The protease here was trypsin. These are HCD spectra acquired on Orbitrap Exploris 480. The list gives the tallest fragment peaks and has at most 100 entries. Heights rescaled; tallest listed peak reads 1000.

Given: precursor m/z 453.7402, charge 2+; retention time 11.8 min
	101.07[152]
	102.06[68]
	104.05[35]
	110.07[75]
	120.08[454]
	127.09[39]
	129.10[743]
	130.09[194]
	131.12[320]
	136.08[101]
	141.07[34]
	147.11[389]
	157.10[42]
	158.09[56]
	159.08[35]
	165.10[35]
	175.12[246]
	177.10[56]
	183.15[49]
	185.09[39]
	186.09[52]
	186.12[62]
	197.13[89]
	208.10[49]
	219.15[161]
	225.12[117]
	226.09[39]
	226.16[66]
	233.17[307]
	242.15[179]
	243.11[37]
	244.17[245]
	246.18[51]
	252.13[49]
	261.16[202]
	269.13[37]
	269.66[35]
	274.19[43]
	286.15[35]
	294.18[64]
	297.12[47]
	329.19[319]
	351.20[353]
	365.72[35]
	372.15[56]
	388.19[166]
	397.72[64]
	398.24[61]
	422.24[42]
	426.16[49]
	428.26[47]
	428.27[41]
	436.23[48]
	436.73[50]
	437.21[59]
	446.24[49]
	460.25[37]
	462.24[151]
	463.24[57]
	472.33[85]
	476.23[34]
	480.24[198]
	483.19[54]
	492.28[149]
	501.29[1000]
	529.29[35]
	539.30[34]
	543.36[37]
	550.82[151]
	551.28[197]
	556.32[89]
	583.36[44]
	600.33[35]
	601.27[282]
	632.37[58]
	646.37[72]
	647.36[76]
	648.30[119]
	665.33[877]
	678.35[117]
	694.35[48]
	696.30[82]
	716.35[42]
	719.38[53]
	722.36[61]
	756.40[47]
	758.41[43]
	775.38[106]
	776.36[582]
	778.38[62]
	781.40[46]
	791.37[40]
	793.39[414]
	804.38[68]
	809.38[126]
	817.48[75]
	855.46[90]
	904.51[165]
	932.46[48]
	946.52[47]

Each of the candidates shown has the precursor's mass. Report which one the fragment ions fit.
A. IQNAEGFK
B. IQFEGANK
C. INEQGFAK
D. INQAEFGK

Answer: A (IQNAEGFK).

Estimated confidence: almost certain
Assigned peaks: 101.07 = imm. Q, 102.06 = imm. E, 120.08 = imm. F, 129.10 = y1-H2O, 130.09 = y1-NH3, 147.11 = y1, 225.12 = b2-NH3, 242.15 = b2, 294.18 = y2, 351.20 = y3, 372.15 = internal NAEG, 388.19 = y7-H2O++, 462.24 = y4-H2O, 480.24 = y4, 551.28 = y5, 648.30 = y6-NH3, 665.33 = y6, 775.38 = y7-H2O, 776.36 = y7-NH3, 793.39 = y7